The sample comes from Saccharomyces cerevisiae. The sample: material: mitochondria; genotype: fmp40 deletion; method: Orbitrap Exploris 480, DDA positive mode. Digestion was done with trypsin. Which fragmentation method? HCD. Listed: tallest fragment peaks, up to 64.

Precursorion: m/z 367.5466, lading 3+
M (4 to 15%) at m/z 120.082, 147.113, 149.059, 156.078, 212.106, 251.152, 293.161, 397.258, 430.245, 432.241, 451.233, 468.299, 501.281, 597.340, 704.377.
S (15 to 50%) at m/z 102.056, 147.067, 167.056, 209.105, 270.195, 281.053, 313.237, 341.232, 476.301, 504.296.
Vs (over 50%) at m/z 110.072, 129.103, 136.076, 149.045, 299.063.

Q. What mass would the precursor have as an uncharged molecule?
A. 1099.618 Da, which is the difference m/z − 1.00728 multiplied by 3.

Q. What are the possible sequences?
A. RLAYEAHLK
Match confidence: very strong
Other contenders: none in contention

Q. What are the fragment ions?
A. immonium E = 102.056, immonium H = 110.072, y1-H2O = 129.103, immonium Y = 136.076, y1 = 147.113, int(AH) = 209.105, int(HL) = 251.152, b2 = 270.195, a3 = 313.237, b3 = 341.232, y3 = 397.258, int(EAHL) = 451.233, y4 = 468.299, a4 = 476.301, b4 = 504.296, y5 = 597.340, b6 = 704.377

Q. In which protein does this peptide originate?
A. Large ribosomal subunit protein uL22m (MRPL22, P53881), residues 276 to 284.

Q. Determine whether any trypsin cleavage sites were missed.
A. After R1; 1 in total.

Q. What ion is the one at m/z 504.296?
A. The peak at m/z 504.296 belongs to b4, i.e. the first 4 residues (RLAY), charge 1+.